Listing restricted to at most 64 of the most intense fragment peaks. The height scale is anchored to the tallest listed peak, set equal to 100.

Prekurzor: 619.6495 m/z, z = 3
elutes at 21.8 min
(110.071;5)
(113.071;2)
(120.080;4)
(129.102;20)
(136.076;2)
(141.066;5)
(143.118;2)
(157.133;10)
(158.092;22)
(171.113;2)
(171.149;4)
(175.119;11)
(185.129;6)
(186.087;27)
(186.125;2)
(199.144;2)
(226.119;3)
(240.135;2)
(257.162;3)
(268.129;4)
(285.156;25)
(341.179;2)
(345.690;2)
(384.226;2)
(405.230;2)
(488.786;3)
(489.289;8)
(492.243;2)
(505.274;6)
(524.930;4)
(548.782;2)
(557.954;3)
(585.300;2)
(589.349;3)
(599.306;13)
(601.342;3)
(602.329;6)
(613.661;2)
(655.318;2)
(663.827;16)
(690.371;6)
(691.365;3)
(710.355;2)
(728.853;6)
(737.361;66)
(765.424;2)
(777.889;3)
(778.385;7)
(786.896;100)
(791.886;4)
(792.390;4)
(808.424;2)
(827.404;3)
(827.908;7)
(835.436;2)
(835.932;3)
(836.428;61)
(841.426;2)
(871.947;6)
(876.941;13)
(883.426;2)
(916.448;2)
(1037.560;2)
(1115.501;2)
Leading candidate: NAVVFETYKDREMVR
ID confidence: 99%
Modifications: none; Chemical formula: C81H129N23O25S; Monoisotopic mass: 1855.9251 Da; Mass error: +0.9 ppm; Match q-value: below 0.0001; Species: Akkermansia muciniphila; Measured neutral mass: 1855.927 Da
Explained peaks:
| m/z | ion |
|---|---|
| 175.119 | y1 |
| 405.230 | y3 |
| 690.371 | y5 |
| 345.690 | y5^2 |
| 548.782 | y8^2 |
| 599.306 | y9^2 |
| 663.827 | y10^2 |
| 737.361 | y11^2 |
| 786.896 | y12^2 |
| 524.930 | y12^3 |
| 836.428 | y13^2 |
| 557.954 | y13^3 |
| 871.947 | y14^2 |
| 186.087 | b2 |
| 285.156 | b3 |
| 384.226 | b4 |
| 655.318 | y10-NH3^2 |
| 728.853 | y11-NH3^2 |
| 777.889 | y12-H2O^2 |
| 778.385 | y12-NH3^2 |
| 827.908 | y13-NH3^2 |
| 268.129 | b3-NH3 |
| 158.092 | a2 |
| 257.162 | a3 |
| 143.118 | internal AV-CO |
| 171.113 | internal AV |
| 171.149 | internal VV-CO |
| 199.144 | internal VV |
| 120.080 | F immonium |
| 136.076 | Y immonium |

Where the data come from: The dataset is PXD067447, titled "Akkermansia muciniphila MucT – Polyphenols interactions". The sample under study is from Akkermansia muciniphila ATCC BAA-835. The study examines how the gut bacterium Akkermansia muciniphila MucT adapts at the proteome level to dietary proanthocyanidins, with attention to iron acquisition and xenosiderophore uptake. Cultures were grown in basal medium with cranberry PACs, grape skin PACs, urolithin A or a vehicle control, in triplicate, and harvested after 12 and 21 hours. Experimental condition: strain: MucT (ATCC BAA-835); material: cells; medium: basal medium; treatment: vehicle control; time: 12 h. Digestion protease: trypsin. Fragmentation: HCD; instrument: Orbitrap Exploris 480.